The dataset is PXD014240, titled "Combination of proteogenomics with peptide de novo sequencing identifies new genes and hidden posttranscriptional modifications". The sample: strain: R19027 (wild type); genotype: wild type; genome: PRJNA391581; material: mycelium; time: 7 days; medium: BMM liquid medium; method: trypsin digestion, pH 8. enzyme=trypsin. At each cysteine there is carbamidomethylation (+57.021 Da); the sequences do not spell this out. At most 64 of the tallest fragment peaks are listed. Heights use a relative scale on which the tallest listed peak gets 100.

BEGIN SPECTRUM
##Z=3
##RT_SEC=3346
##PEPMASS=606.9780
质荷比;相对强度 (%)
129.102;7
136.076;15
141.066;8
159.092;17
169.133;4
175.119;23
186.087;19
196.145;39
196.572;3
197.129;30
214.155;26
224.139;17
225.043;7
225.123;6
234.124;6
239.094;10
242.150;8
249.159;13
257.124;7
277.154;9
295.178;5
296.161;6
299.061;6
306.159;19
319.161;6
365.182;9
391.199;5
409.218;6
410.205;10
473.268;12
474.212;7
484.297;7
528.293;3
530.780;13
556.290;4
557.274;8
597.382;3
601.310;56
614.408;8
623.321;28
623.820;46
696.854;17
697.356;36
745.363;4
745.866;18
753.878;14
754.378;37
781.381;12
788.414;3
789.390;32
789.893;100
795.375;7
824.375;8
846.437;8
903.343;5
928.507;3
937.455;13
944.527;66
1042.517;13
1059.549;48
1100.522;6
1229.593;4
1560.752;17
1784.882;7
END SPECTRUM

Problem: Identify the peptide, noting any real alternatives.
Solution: QLANFWDSNELAVRR [firm, 99%]

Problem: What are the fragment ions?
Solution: imm W 159.092, y1 175.119, AN internal 186.087, a2 214.155, b2-H2O 224.139, b2-NH3 225.123, b2 242.150, b3-H2O 295.178, b3-NH3 296.161, b4-H2O 409.218, b4-NH3 410.205, y4-NH3 484.297, b5-H2O 556.290, b5-NH3 557.274, y5-NH3 597.382, precursor-NH3^3 601.310, y5 614.408, y10^2 623.321, y11^2 696.854, y12-NH3^2 745.363, y12^2 753.878, y13^2 789.390, y8 944.527, y9-NH3 1042.517, y9 1059.549, y13-NH3 1560.752

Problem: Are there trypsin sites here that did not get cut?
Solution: 1 left uncut: after R14.

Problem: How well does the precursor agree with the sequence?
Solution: Against the calculated m/z of 606.9797, the error is -2.8 ppm.